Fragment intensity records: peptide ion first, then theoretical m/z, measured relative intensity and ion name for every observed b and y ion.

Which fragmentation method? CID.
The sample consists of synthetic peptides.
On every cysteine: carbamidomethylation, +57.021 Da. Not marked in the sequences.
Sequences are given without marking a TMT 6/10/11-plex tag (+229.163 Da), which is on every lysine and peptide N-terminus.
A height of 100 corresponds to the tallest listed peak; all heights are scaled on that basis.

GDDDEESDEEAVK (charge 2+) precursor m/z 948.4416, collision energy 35
287.192;2 (b1)
376.276;48 (y1)
402.219;24 (b2)
475.344;17 (y2)
503.766;2 (y7^2+)
517.246;51 (b3)
546.381;35 (y3)
568.288;2 (y8^2+)
632.273;87 (b4)
632.809;15 (y9^2+)
675.424;24 (y4)
690.322;2 (y10^2+)
761.315;28 (b5)
804.466;86 (y5)
805.349;23 (y12^2+)
890.358;47 (b6)
919.493;14 (y6)
977.390;11 (b7)
1006.525;31 (y7)
1092.417;100 (b8)
1135.568;20 (y8)
1221.459;26 (b9)
1264.611;54 (y9)
1350.502;30 (b10)
1379.638;47 (y10)
1421.539;25 (b11)
1494.665;18 (y11)
1520.607;34 (b12)
1609.691;2 (y12)

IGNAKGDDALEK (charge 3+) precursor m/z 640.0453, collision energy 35
343.254;6 (b1)
345.223;1 (y4^2+)
376.276;10 (y1)
400.276;2 (b2)
471.810;4 (b5^2+)
488.761;2 (y7^2+)
500.321;4 (b6^2+)
505.318;6 (y2)
514.319;3 (b3)
557.835;53 (b7^2+)
585.356;3 (b4)
615.348;100 (b8^2+)
618.402;37 (y3)
650.867;9 (b9^2+)
667.390;5 (y8^2+)
689.440;35 (y4)
702.909;3 (y9^2+)
707.409;6 (b10^2+)
759.930;9 (y10^2+)
771.930;13 (b11^2+)
788.441;24 (y11^2+)
804.466;22 (y5)
919.493;1 (y6)
942.614;3 (b5)
976.515;3 (y7)
1114.662;1 (b7)
1229.689;1 (b8)

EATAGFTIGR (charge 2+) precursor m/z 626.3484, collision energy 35
175.119;2 (y1)
232.140;4 (y2)
325.685;2 (y6^2+)
345.224;14 (y3)
359.213;69 (b1)
411.727;2 (y8^2+)
430.250;41 (b2)
446.272;8 (y4)
531.298;37 (b3)
593.341;33 (y5)
602.335;43 (b4)
650.362;33 (y6)
659.356;37 (b5)
721.399;35 (y7)
806.425;47 (b6)
822.447;69 (y8)
893.484;100 (y9)
907.472;78 (b7)
1020.556;35 (b8)
1077.578;53 (b9)

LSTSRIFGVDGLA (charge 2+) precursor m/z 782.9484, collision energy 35
343.254;2 (b1)
546.324;2 (b8^2+)
595.858;4 (b9^2+)
653.372;100 (b10^2+)
681.883;16 (b11^2+)
738.425;24 (b12^2+)
1034.620;3 (b7)
1135.611;1 (y11)
1190.709;2 (b9)
1222.643;5 (y12)

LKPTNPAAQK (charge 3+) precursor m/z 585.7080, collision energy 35
188.642;1 (y1^2+)
252.671;1 (y2^2+)
288.189;2 (y3^2+)
323.708;1 (y4^2+)
343.254;6 (b1)
350.760;19 (b2^2+)
372.234;11 (y5^2+)
376.276;24 (y1)
399.286;2 (b3^2+)
429.256;1 (y6^2+)
449.810;11 (b4^2+)
479.780;2 (y7^2+)
504.334;23 (y2)
506.831;100 (b5^2+)
528.306;5 (y8^2+)
555.358;29 (b6^2+)
575.371;43 (y3)
590.876;13 (b7^2+)
626.395;24 (b8^2+)
646.409;12 (y4)
690.424;14 (b9^2+)
700.512;12 (b2)
706.935;13 (y9^2+)
743.461;41 (y5)
857.504;4 (y6)
898.613;3 (b4)
1012.656;13 (b5)
1055.605;13 (y8)
1180.745;1 (b7)
1251.782;2 (b8)

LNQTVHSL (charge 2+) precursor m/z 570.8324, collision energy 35
219.134;2 (y2)
343.254;3 (b1)
356.193;25 (y3)
455.261;4 (y4)
457.297;5 (b2)
461.769;77 (b6^2+)
505.285;100 (b7^2+)
556.309;12 (y5)
585.356;3 (b3)
684.367;1 (y6)
686.403;13 (b4)
785.472;90 (b5)
798.410;2 (y7)
922.531;5 (b6)

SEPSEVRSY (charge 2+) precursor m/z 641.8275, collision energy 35
269.113;3 (y2)
317.202;10 (b1)
419.209;3 (y7^2+)
425.214;2 (y3)
446.245;55 (b2)
507.775;32 (b7^2+)
524.283;100 (y4)
543.298;4 (b3)
551.291;9 (b8^2+)
630.330;6 (b4)
759.372;96 (b5)
837.410;57 (y7)
858.441;14 (b6)
966.453;6 (y8)

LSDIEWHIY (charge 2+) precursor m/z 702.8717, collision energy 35
295.165;1 (y2)
432.224;4 (y3)
545.313;8 (b3)
555.793;100 (b7^2+)
612.335;65 (b8^2+)
618.303;7 (y4)
658.397;2 (b4)
787.440;19 (b5)
860.430;3 (y6)
973.519;29 (b6)
1110.578;4 (b7)